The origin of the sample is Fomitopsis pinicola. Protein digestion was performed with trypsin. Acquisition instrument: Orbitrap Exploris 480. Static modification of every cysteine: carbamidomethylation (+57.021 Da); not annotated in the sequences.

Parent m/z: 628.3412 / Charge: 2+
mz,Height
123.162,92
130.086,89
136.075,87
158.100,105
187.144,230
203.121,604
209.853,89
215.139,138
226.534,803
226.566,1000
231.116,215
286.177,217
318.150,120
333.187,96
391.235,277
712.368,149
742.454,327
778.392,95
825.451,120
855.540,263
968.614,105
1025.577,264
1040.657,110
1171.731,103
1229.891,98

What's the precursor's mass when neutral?
Using (m/z − 1.00728) × 2, the mass is 1254.668 Da.

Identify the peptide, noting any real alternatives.
MVSLISFSPFK - 99%

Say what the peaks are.
a2 = 203.121, y3 = 391.235, y9 = 1025.577, b2 = 231.116, y6 = 712.368, b3 = 318.150, y7 = 825.451, y1-NH3 = 130.086

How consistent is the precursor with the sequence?
Error -0.3 ppm vs. calculated m/z 628.3414.

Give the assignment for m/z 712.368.
The peak at m/z 712.368 belongs to y6, i.e. the last 6 residues (SFSPFK), charge 1+.

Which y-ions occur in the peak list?
y3, y6, y7 and y9.

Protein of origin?
Nucleolar protein 56 (DAEQUDRAFT_676161, A0A165MLC4, Daedalea quercina), residues 44 to 54 (other genes whose proteins hold it: 1).